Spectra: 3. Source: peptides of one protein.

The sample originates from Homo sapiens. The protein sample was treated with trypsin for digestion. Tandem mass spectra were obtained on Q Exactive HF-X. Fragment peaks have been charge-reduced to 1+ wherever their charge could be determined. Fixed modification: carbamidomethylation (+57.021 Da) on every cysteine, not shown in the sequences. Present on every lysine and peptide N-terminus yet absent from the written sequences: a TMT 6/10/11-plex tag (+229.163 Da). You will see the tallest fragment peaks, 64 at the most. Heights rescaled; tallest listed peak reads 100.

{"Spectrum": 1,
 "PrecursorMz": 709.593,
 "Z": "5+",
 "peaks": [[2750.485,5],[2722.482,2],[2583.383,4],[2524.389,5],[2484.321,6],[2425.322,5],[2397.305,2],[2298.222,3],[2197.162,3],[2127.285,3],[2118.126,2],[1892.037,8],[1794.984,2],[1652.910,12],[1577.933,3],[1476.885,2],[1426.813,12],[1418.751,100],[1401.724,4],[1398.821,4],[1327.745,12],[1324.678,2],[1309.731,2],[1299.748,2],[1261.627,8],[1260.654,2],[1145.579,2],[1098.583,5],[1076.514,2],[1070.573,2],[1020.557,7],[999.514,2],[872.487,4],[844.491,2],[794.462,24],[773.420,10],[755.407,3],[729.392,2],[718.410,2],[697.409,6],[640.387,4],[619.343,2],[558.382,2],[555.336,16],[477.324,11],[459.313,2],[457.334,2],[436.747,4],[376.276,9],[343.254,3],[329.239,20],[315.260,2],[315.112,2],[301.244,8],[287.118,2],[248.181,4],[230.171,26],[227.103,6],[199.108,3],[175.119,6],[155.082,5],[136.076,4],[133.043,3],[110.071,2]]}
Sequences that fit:
* VPEPGCTKVPEPGCTKVPEPGYTK (near certain)
Ions assigned: 133.04 is Imm-C(cam), 136.08 is Imm-Y, 155.08 is PG internal, 199.11 is PE-CO internal, 227.10 is PE internal, 230.17 is whole tag, 301.24 is a1+, 315.11 is PGC internal, 329.24 is b1+, 376.28 is y1+, 457.33 is KV internal, 459.31 is y2-H2O+, 477.32 is y2+, 555.34 is b3+, 558.38 is TKV internal, 619.34 is CTK internal, 640.39 is y3+, 697.41 is y4+, 718.41 is CTKV internal, 773.42 is PGCTK internal, 794.46 is y5+, 872.49 is PGCTKV internal, 1020.56 is y7+, 1299.75 is a8+, 1309.73 is b8-H2O+, 1327.75 is b8+, 1398.82 is a9+, 1426.81 is b9+, 1476.89 is y9+, 1577.93 is y10+, 1652.91 is b11+, 1794.98 is y12+, 1892.04 is y13+, 2118.13 is y15+, 2425.32 is b16+, 2524.39 is b17+, 2722.48 is a19+, 2750.49 is b19+

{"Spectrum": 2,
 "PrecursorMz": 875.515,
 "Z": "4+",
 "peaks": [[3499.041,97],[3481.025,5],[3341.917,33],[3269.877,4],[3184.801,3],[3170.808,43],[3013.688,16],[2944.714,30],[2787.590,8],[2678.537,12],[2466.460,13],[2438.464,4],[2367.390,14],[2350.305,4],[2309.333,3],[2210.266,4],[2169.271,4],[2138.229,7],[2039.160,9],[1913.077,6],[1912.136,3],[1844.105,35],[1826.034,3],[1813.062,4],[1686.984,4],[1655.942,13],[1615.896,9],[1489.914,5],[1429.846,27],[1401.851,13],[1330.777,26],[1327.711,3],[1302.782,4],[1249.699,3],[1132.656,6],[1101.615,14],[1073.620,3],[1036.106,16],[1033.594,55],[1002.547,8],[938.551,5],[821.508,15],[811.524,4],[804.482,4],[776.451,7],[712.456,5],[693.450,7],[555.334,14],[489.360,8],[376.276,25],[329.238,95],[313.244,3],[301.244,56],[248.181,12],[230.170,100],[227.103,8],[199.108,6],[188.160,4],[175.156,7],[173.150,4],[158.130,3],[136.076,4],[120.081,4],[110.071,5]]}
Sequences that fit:
* VPEPGYTKVPEPGSIKVPDQGFIK (near certain)
Ions assigned: 120.08 is Imm-F, 136.08 is Imm-Y, 199.11 is PE-CO internal, 227.10 is PE internal, 230.17 is whole tag, 301.24 is a1+, 329.24 is b1+, 376.28 is y1+, 489.36 is y2+, 555.33 is b3+, 693.45 is y4+, 712.46 is PGSIK internal, 776.45 is PGYTK internal, 804.48 is y5-NH3+, 811.52 is PGSIKV internal, 821.51 is y5+, 1033.59 is y7+, 1132.66 is y8+, 1302.78 is a8+, 1330.78 is b8+, 1401.85 is a9+, 1429.85 is b9+, 1489.91 is y9+, 1655.94 is b11+, 1844.11 is y13+, 2169.27 is y16+, 2367.39 is b16+, 2438.46 is a17+, 2466.46 is b17+, 2678.54 is b19+, 2944.71 is y21+, 3170.81 is y23+, 3499.04 is prec+

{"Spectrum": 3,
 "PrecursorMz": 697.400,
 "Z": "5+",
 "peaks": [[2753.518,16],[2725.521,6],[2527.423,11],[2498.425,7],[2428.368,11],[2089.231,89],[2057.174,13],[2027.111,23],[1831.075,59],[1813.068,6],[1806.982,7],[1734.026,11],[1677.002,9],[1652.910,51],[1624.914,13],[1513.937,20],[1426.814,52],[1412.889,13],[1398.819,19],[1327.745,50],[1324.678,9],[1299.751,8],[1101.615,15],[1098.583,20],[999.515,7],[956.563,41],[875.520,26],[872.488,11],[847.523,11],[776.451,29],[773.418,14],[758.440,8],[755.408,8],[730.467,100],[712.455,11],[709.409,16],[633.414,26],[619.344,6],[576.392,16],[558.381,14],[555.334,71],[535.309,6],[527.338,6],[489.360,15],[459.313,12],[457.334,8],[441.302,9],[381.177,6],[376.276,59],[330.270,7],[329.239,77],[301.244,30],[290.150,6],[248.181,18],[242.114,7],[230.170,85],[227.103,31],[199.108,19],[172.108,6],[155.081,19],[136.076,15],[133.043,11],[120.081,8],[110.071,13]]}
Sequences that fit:
* VPEPGCTKVPEPGYTKVPEPGSIK (near certain)
Ions assigned: 133.04 is Imm-C(cam), 136.08 is Imm-Y, 155.08 is PG internal, 199.11 is PE-CO internal, 227.10 is PE internal, 230.17 is whole tag, 242.11 is PGS internal, 301.24 is a1+, 329.24 is b1+, 376.28 is y1+, 381.18 is PEPG internal, 441.30 is TK-H2O internal, 457.33 is KV internal, 459.31 is TK internal, 489.36 is y2+, 527.34 is a3+, 555.33 is b3+, 558.38 is y3-H2O+, 576.39 is y3+, 619.34 is CTK internal, 633.41 is y4+, 709.41 is b5+, 712.46 is y5-H2O+, 730.47 is y5+, 773.42 is PGCTK internal, 776.45 is PGYTK internal, 872.49 is PGCTKV internal, 875.52 is PGYTKV internal, 956.56 is y7+, 1299.75 is a8+, 1327.75 is b8+, 1398.82 is a9+, 1412.89 is y9+, 1426.81 is b9+, 1513.94 is y10+, 1624.91 is a11+, 1652.91 is b11+, 1677.00 is y11+, 1734.03 is y12+, 1806.98 is b13+, 1813.07 is y13-H2O+, 1831.08 is y13+, 2057.17 is y15+, 2428.37 is b16+, 2527.42 is b17+, 2725.52 is a19+, 2753.52 is b19+

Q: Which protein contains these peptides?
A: Small proline-rich protein 3 (SPRR3, Q9UBC9).

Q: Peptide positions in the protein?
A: VPEPGCTKVPEPGCTKVPEPGYTK (85-108), VPEPGCTKVPEPGYTKVPEPGSIK (93-116), VPEPGYTKVPEPGSIKVPDQGFIK (101-124).

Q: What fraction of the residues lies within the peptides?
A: They account for 40 of the protein's 169 residues (24%).